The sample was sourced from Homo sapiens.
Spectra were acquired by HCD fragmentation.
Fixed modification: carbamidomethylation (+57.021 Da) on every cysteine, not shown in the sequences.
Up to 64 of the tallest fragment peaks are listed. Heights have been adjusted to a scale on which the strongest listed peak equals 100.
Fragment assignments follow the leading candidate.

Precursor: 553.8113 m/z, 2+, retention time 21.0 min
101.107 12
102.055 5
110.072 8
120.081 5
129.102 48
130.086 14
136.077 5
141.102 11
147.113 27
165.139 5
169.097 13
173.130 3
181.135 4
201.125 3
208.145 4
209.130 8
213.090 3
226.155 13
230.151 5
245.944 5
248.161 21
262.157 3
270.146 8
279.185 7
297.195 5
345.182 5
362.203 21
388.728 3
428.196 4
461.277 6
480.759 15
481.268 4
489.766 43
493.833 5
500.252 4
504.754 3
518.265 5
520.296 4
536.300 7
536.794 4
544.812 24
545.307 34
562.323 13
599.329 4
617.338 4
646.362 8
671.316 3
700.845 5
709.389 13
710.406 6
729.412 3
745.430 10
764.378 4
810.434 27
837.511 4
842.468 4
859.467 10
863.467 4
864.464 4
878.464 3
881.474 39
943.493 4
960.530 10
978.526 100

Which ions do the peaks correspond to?
* 101.107 = a1
* 120.081 = immonium F
* 129.102 = y1-H2O
* 130.086 = y1-NH3
* 141.102 = internal PA-CO
* 147.113 = y1
* 169.097 = internal PA
* 173.130 = internal TV-CO
* 201.125 = internal TV
* 208.145 = b2-H2O
* 209.130 = b2-NH3
* 226.155 = b2
* 230.151 = y2-H2O
* 248.161 = y2
* 270.146 = internal PAT
* 279.185 = b3-H2O
* 297.195 = b3
* 345.182 = y3-NH3
* 362.203 = y3
* 461.277 = y4
* 480.759 = b9²⁺
* 489.766 = y9²⁺
* 518.265 = internal PATFT
* 544.812 = p-H2O²⁺
* 545.307 = b5
* 562.323 = y5
* 646.362 = b6
* 709.389 = y6
* 745.430 = b7
* 810.434 = y7
* 859.467 = b8
* 863.467 = y8-H2O
* 881.474 = y8
* 943.493 = b9-NH3
* 960.530 = b9
* 978.526 = y9

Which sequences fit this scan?
  KPATFTVNTK: 99%

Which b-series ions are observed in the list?
b2, b3, b5, b6, b7, b8 and b9.